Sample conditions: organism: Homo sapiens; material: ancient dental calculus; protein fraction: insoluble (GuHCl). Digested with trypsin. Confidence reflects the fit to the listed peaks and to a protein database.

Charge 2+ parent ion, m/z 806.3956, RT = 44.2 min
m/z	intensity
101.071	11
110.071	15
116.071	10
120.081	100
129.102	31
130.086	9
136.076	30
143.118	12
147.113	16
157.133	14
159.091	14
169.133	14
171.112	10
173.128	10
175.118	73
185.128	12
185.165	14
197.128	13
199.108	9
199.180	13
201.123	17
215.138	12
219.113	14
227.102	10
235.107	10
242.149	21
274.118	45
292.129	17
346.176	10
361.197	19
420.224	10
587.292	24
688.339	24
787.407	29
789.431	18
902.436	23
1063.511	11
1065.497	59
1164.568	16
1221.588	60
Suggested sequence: GSFVGVYN(deam)VTPQ(deam)WR, 0.99
Modified residues: deamidation on N8 and deamidation on Q12; Molecular formula: C75H106N18O22; Monoisotopic mass: 1610.7729 Da; Error: +2.3 ppm; Explained intensity: 68%; Stretches of unproven order: G1-F3, P11-Q12
Identified fragments:
m/z 120.081: Imm-F
m/z 136.076: Imm-Y
m/z 159.091: Imm-W
m/z 171.112: internal TP-CO
m/z 173.128: internal VT-CO
m/z 175.118: y1
m/z 199.108: internal TP
m/z 201.123: internal VT
m/z 227.102: internal PQ(deam)
m/z 235.107: internal SF
m/z 274.118: b3-H2O
m/z 292.129: b3
m/z 361.197: y2
m/z 587.292: y4
m/z 688.339: y5
m/z 787.407: y6
m/z 902.436: y7
m/z 1065.497: y8
m/z 1164.568: y9
m/z 1221.588: y10